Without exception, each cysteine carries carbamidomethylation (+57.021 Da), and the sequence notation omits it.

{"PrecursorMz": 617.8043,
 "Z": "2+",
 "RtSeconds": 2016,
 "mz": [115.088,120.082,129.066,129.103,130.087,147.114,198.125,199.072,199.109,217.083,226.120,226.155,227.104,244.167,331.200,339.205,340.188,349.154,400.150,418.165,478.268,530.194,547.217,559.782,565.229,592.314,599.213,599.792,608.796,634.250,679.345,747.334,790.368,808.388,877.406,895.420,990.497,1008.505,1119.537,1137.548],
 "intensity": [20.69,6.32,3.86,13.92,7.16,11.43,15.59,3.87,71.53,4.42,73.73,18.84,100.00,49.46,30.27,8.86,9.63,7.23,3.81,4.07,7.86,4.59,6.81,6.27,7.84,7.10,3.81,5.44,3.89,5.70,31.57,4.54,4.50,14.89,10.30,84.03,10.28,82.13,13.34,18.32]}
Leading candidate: PQ(+0.98)ISESNFSPK, firm, 99%
Chemical formula: C54H83N13O20 | Monoisotopic mass: 1233.5877 Da | Precursor error: +5.1 ppm | Cleavages seen: 10 of 10 | Order not shown by the fragments: none
Annotation: 227.10 b2, 895.42 y8, 1008.51 y9, 199.11 a2, 244.17 y2, 679.35 y6, 331.20 y3, 226.16 y2-H2O, 1137.55 y10, 808.39 y7, 129.10 y1-H2O, 1119.54 y10-H2O, 147.11 y1, 877.41 y8-H2O, 990.50 y9-H2O, 340.19 b3, 478.27 y4, 349.15 internal SNF, 130.09 y1-NH3, 592.31 y5, 120.08 immonium F, 217.08 internal SE, 608.80 p-H2O^2+, 199.07 internal SE-H2O

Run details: The biological source of the sample is Homo sapiens. Peptides were fragmented with HCD.